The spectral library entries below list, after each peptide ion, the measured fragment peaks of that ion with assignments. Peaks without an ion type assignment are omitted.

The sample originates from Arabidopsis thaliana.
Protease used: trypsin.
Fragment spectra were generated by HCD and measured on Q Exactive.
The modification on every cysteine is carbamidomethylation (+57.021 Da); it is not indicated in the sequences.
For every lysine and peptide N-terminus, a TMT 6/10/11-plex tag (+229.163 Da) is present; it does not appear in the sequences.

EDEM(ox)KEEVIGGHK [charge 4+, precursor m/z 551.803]
#1 110.072: 999 <immonium H>
#2 230.171: 769 <whole tag>
#3 257.171: 497 <y2++>
#4 285.683: 232 <y3++>
#5 314.195: 217 <y4++>
#6 376.277: 884 <y1>
#7 474.244: 187 <b2>
#8 513.338: 171 <y2>
#9 570.357: 147 <y3>
#10 603.287: 127 <b3>
#11 627.381: 699 <y4>
#12 683.341: 278 <b7++>
#13 740.463: 192 <y5>
P(correct): 90%

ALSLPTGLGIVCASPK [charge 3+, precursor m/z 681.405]
#1 143.117: 251 <internal-GL-CO>
#2 171.112: 224 <internal-GL>
#3 230.169: 463 <whole tag>
#4 301.207: 102 <b1>
#5 376.274: 591 <y1>
#6 414.290: 150 <b2>
#7 473.326: 999 <y2>
#8 501.320: 304 <b3>
#9 560.358: 374 <y3>
#10 596.391: 127 <b4-H2O>
#11 614.404: 764 <b4>
#12 631.396: 205 <y4>
#13 791.421: 141 <y5>
#14 869.525: 211 <b7>
#15 1039.637: 189 <b9>
P(correct): 99%

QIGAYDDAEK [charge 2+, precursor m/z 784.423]
#1 136.076: 81 <immonium Y>
#2 230.171: 999 <whole tag>
#3 330.237: 289 <a1>
#4 358.230: 680 <b1>
#5 376.277: 357 <y1>
#6 443.319: 78 <a2>
#7 471.316: 239 <b2>
#8 528.338: 238 <b3>
#9 576.357: 464 <y3>
#10 599.373: 190 <b4>
#11 600.385: 71 <b4 isotope>
#12 691.384: 303 <y4>
#13 762.446: 96 <b5>
#14 806.419: 117 <y5>
#15 877.464: 200 <b6>
#16 992.500: 277 <b7>
#17 993.491: 100 <b7 isotope>
#18 1040.518: 73 <y7>
#19 1063.539: 108 <b8>
#20 1097.539: 316 <y8>
#21 1192.566: 100 <b9>
#22 1210.606: 239 <y9>
P(correct): 90%

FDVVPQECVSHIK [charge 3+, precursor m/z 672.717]
#1 110.073: 442 <immonium H>
#2 120.083: 374 <immonium F>
#3 133.045: 145 <immonium C(cam)>
#4 225.104: 105 <internal-SH>
#5 226.123: 265 <internal-PQ>
#6 230.174: 770 <whole tag>
#7 313.719: 121 <y3++>
#8 355.169: 206 <internal-PQE>
#9 357.237: 104 <y4++>
#10 376.282: 849 <y1>
#11 489.367: 449 <y2>
#12 591.346: 572 <b3>
#13 626.432: 162 <y3>
#14 662.414: 117 <a4>
#15 690.414: 999 <b4>
#16 713.465: 268 <y4>
P(correct): 99%